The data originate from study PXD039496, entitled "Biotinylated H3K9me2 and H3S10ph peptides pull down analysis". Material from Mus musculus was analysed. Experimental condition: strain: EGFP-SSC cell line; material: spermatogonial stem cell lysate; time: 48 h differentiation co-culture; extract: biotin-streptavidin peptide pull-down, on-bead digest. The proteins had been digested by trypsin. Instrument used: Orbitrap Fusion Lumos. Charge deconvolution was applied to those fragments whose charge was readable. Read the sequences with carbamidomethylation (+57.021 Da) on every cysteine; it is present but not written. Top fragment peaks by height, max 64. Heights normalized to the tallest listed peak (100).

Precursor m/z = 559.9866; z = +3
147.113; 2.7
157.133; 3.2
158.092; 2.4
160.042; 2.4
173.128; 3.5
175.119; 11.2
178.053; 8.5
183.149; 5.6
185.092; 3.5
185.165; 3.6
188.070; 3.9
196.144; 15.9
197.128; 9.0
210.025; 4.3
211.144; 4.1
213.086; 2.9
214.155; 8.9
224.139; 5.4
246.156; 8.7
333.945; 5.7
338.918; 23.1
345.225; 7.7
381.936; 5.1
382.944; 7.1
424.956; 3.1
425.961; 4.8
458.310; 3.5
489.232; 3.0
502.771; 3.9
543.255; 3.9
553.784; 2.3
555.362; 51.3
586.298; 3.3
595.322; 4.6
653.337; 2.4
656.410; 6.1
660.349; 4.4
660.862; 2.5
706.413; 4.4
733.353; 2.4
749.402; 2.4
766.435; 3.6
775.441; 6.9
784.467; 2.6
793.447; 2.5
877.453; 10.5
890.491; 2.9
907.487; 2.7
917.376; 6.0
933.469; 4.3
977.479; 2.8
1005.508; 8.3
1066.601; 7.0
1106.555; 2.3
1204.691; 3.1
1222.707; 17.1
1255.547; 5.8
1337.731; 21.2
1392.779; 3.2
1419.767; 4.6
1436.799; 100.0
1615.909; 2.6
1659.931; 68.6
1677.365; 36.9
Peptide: QIVDRPGQQTPIIGR (99%)
Calculated mass: 1676.9322 Da; Precursor mass error: +3.4 ppm; Backbone bonds with an ion: 11 of 14; From protein: Pescadillo homolog (Pes1, Q9EQ61); Location: 375-389; Observed mass: 1676.938 Da; Termini: one end was not made by the enzyme; Residues the ladder does not order: P6-Q8, I13-G14
Peak identities:
1436.799: y13
555.362: y5
1337.731: y12
1222.707: y11
175.119: y1
877.453: b8-NH3
214.155: a2
1005.508: b9-NH3
345.225: y3
1066.601: y10
775.441: y14++
656.410: y6
183.149: internal PI-CO
224.139: b2-H2O
1419.767: y13-NH3
595.322: b5-NH3
211.144: internal PI
502.771: b9-H2O++
458.310: y4
1204.691: y11-H2O
784.467: y7
660.862: y12-NH3++
158.092: y1-NH3
749.402: b7-NH3
553.784: b10-NH3++
1106.555: b10-NH3